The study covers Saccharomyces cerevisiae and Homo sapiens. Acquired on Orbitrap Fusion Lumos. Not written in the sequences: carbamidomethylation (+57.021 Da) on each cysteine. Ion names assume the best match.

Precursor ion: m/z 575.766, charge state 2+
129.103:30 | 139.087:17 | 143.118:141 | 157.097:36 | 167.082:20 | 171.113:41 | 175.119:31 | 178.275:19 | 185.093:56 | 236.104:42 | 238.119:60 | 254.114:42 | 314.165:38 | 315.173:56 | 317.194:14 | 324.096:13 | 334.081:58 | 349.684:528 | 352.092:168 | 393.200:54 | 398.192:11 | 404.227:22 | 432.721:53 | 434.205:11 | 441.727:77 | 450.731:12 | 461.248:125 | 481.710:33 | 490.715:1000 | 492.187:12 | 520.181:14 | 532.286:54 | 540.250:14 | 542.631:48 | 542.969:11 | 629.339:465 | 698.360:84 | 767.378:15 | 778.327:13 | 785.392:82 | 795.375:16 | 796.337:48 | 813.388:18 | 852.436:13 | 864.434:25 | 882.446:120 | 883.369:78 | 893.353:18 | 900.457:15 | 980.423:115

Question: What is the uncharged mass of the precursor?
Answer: 1149.517 Da [(m/z − 1.00728) × 2].

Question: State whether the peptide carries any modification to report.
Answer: Yes. Present: phosphorylation on S5.

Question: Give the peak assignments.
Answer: 175.119 y1 +R | 317.194 y3 +AA | 404.227 y4 +S | 461.248 y5 +G | 532.286 y6 +A | 629.339 y7 +P | 315.173 y7++ | 796.337 y8 +S[+79.9663] | 883.369 y9 +S | 980.423 y10 +P | 490.715 y10++ | 540.250 y11++ +V | 171.113 b2 +AV | 698.360 y8-H3PO4 | 778.327 y8-H2O | 349.684 y8-H3PO4++ | 785.392 y9-H3PO4 | 393.200 y9-H3PO4++ | 882.446 y10-H3PO4 | 441.727 y10-H3PO4++ | 481.710 y10-H2O++ | 143.118 a2 | 157.097 internal PS-CO | 167.082 internal PS-H2O | 185.093 internal PS | 334.081 internal PSS[+79.9663]-H2O | 352.092 internal PSS[+79.9663] | 520.181 internal PSS[+79.9663]PA

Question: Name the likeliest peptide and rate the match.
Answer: AVPSS[+79.9663]PAGSAAR [firm]

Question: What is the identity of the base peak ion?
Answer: The annotation at m/z 490.715 is y10++, which stands for the last 10 residues (PSSPAGSAAR), charge 2+.